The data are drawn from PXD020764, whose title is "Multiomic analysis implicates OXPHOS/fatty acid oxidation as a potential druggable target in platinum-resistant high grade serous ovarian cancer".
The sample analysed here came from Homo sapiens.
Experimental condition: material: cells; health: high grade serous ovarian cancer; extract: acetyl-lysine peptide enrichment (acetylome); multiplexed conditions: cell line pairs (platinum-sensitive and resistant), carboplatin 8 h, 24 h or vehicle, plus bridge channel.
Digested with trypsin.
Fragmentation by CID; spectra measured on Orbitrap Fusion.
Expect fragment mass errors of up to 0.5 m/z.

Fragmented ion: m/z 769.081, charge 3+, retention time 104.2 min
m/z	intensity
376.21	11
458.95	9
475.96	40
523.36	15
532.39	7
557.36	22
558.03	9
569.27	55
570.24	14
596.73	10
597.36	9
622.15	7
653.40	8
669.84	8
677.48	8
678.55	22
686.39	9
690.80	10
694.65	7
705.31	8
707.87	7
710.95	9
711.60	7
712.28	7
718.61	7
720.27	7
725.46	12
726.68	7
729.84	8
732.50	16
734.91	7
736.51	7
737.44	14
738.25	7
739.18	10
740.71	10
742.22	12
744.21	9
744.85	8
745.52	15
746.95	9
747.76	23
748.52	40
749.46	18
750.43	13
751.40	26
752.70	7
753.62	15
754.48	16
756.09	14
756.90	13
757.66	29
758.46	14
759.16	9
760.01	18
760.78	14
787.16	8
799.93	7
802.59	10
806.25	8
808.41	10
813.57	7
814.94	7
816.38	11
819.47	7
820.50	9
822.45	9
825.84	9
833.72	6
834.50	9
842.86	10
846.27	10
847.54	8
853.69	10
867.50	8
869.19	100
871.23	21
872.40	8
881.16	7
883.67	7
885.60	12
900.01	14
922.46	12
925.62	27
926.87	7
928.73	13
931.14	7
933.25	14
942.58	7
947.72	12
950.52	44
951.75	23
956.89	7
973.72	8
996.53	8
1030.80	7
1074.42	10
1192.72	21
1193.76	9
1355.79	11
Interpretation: [TMT6plex]-LTIEFTEEYPNK[Acetyl]PPTVR - 0.99
PTMs: a TMT 6/10/11-plex tag on the N-terminus and acetylation on K12 | Molecular formula: C103[13C]4H166N23[15N]O32 | Bonds covered: 4 of 16 | Measured neutral mass: 2304.221 Da
Fragment assignments:
- 569.27: y5
- 950.52: y8
- 475.96: y8^2
- 622.15: y10^2
- 1192.72: b8
- 596.73: b8^2
- 1355.79: b9
- 678.55: b9^2
- 869.19: b12^2
- 677.48: y11-H2O^2
- 557.36: b3 or y9^2
- 686.39: b4 or y11^2
- 570.24: y5+i
- 1193.76: b8+i